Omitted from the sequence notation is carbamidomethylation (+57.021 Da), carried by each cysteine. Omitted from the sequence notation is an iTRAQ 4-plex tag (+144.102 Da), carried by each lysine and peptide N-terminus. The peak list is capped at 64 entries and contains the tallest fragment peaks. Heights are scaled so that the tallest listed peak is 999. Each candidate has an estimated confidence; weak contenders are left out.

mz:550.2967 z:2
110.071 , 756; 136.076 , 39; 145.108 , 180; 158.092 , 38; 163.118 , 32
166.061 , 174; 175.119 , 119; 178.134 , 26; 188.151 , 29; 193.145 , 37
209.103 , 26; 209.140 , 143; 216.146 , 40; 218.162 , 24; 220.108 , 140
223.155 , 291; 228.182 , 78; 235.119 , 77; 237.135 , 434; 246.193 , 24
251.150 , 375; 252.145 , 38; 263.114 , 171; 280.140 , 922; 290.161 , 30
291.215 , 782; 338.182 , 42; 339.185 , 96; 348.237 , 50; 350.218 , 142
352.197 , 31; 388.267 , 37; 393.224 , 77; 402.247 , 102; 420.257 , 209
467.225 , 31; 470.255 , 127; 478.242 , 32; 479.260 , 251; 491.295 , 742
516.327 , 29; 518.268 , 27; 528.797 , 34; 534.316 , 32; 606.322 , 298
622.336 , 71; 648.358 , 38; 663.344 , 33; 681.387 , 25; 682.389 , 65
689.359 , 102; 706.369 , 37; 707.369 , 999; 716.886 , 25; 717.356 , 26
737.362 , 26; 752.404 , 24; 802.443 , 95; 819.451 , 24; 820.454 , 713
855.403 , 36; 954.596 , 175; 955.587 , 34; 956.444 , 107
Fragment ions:
* 291.215 = y1
* 420.257 = y2
* 491.295 = y3
* 606.322 = y4
* 402.247 = y2-H2O
* 136.076 = imm. Y
* 145.108 = intact tag
Leading candidate: YSVDAEK
Posterior probability: 0.90
Calculated mass: 1098.5801 Da; Share of listed intensity explained: 23%; Bond coverage: 4 of 6; Source protein: Cohesin subunit SA-2 (Stag2, O35638); Position in protein: 578-584; Neutral mass: 1098.579 Da; Order not fixed by the main ion series: Y1-V3

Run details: The biological material was derived from Mus musculus. Sample details: material: sperm; itraq mix: Cmtm4 knockout and wild type. Proteins were digested with trypsin. Mass spectrometer used: Q Exactive.